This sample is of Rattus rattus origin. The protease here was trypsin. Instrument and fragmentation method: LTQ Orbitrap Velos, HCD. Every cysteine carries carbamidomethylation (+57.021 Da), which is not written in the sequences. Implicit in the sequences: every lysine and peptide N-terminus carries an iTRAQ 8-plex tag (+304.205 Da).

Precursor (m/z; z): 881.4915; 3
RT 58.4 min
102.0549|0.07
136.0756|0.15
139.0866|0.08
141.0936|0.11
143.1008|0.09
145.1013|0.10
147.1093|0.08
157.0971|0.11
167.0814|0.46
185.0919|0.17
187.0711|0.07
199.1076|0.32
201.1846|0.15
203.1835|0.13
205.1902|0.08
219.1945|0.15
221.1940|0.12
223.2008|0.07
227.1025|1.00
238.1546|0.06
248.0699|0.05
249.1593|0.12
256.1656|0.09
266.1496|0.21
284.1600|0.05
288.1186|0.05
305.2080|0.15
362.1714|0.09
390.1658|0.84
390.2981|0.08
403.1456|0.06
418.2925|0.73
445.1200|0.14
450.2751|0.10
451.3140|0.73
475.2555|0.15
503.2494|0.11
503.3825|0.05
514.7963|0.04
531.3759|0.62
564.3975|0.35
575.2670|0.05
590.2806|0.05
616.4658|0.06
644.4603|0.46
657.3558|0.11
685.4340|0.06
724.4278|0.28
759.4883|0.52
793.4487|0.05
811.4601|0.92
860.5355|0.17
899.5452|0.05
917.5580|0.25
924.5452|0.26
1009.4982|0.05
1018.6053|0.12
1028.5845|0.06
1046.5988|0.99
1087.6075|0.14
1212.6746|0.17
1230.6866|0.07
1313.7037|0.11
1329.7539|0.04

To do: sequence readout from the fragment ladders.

The precursor, m/z 881.4915 with charge state 3+, has neutral mass 2641.453 Da.

y-ion ladder, read starting at the C-terminus, from H2O plus a proton (19.018):
y1 451.3140: +432.2962 = K(+304.21)
y2 564.3975: +113.0835 = L/I
y3 724.4278: +160.0303 = C(+57.02)
y4 811.4601: +87.0323 = S
y5 924.5452: +113.0851 = L/I
y6 1087.6075: +163.0623 = Y
y8 1313.7037: +226.0962 = perhaps E + P (order unknown)
Step from the last y ion to MH+: 1328.76 = residues not identified by this step

b-ion ladder, read starting at the N-terminus, from a single proton (1.007):
b1 418.2925: +417.2852 = L/I with the terminal +304.21
b2 531.3759: +113.0834 = L/I
b3 644.4603: +113.0844 = L/I
b4 759.4883: +115.0280 = D
b5 860.5355: +101.0472 = T
b6 917.5580: +57.0225 = G
b7 1046.5988: +129.0408 = E
b9 1230.6866: +184.0878 = perhaps P + S (order unknown)
b10 1329.7539: +99.0673 = V

The steps fix LLLDTGE[gap 184.0878]V[gap 226.0962]YLSCLK, where a mass stands for residues that they leave open. L stands for leucine or isoleucine, which have the same mass.

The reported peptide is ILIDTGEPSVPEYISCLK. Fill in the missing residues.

PS accounts for the 184.0878 gap (calc. 184.085).
PE accounts for the 226.0962 gap (calc. 226.095).
Total: 2641.450 Da calculated, 2641.453 Da from the precursor.

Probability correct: 99%
Peak identities: int. EP = 227.1025, b7 = 1046.5988, y4 = 811.4601, int. PEY = 390.1658, b1 = 418.2925, y1 = 451.3140, b2 = 531.3759, b4 = 759.4883, int. PS-H2O = 167.0814, b3 = 644.4603, y2 = 564.3975, int. EP-CO = 199.1076, y3 = 724.4278, y5 = 924.5452, b6 = 917.5580, int. PSV-H2O = 266.1496, b5 = 860.5355, int. PS = 185.0919, b9-H2O = 1212.6746, imm Y = 136.0756, intact tag = 305.2080, y6 = 1087.6075, a7 = 1018.6053, int. PS-CO = 157.0971, y8²⁺ = 657.3558, int. PEYI = 503.2494, y8 = 1313.7037, a1 = 390.2981, int. GE = 187.0711, imm E = 102.0549, b9 = 1230.6866, b7-H2O = 1028.5845, a3 = 616.4658, int. DTGE = 403.1456, a2 = 503.3825, int. TGE = 288.1186, int. PEYIS = 590.2806, int. PSV = 284.1600, b6-H2O = 899.5452, int. SC = 248.0699, y4-H2O = 793.4487, b10 = 1329.7539